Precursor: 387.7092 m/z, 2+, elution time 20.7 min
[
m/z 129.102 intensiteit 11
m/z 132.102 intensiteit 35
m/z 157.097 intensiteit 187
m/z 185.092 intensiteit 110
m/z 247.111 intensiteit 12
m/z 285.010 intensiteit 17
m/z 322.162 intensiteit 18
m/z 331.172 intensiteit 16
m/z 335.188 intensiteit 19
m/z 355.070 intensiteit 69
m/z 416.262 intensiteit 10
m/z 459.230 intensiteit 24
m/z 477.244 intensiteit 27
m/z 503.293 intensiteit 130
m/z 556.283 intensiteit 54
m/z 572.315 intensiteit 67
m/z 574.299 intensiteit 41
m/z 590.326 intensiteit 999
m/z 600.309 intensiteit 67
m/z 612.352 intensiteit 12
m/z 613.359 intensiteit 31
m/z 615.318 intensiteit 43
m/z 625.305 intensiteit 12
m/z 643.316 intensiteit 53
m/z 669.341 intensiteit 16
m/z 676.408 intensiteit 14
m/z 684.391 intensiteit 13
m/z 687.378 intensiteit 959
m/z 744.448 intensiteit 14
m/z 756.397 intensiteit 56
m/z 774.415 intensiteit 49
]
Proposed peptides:
- SPSSRGAL - highly likely, 85%
- SPSSRQI - less likely, 5%
More than one sequence is compatible with the scan.
Chemical formula: C31H55N11O12
Theoretical neutral mass: 773.4032 Da
Explained intensity: 87%
Bonds covered: 5 of 7
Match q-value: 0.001
Protein match: Transmembrane 9 superfamily member 4 (TM9SF4, Q92544)
Position in protein: 371-378
Organism: Homo sapiens
Order taken from the database: R5-A7
Peak labels (best match):
[
m/z 129.102 intensiteit 11 [n/a]
m/z 132.102 intensiteit 35 [y1]
m/z 157.097 intensiteit 187 [a2]
m/z 185.092 intensiteit 110 [b2]
m/z 247.111 intensiteit 12 [n/a]
m/z 285.010 intensiteit 17 [n/a]
m/z 322.162 intensiteit 18 [b7^2]
m/z 331.172 intensiteit 16 [int(SSR)]
m/z 335.188 intensiteit 19 [y7-H2O^2]
m/z 355.070 intensiteit 69 [n/a]
m/z 416.262 intensiteit 10 [y4]
m/z 459.230 intensiteit 24 [n/a]
m/z 477.244 intensiteit 27 [n/a]
m/z 503.293 intensiteit 130 [y5]
m/z 556.283 intensiteit 54 [int(PSSRGA)]
m/z 572.315 intensiteit 67 [y6-H2O]
m/z 574.299 intensiteit 41 [n/a]
m/z 590.326 intensiteit 999 [y6]
m/z 600.309 intensiteit 67 [n/a]
m/z 612.352 intensiteit 12 [n/a]
m/z 613.359 intensiteit 31 [n/a]
m/z 615.318 intensiteit 43 [a7]
m/z 625.305 intensiteit 12 [b7-H2O]
m/z 643.316 intensiteit 53 [b7]
m/z 669.341 intensiteit 16 [n/a]
m/z 676.408 intensiteit 14 [n/a]
m/z 684.391 intensiteit 13 [n/a]
m/z 687.378 intensiteit 959 [y7]
m/z 744.448 intensiteit 14 [n/a]
m/z 756.397 intensiteit 56 [n/a]
m/z 774.415 intensiteit 49 [p]
]

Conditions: The sample was taken from Homo sapiens. Sample details: strain: C1R.B*07:02; material: B-lymphoblastoid cells; genotype: transfected with HLA-B*07:02; treatment: uninfected; extract: HLA class I peptides immunopurified with W6/32 antibody; fraction: pool 6. Undigested sample; no protease applied. Which instrument? Q Exactive.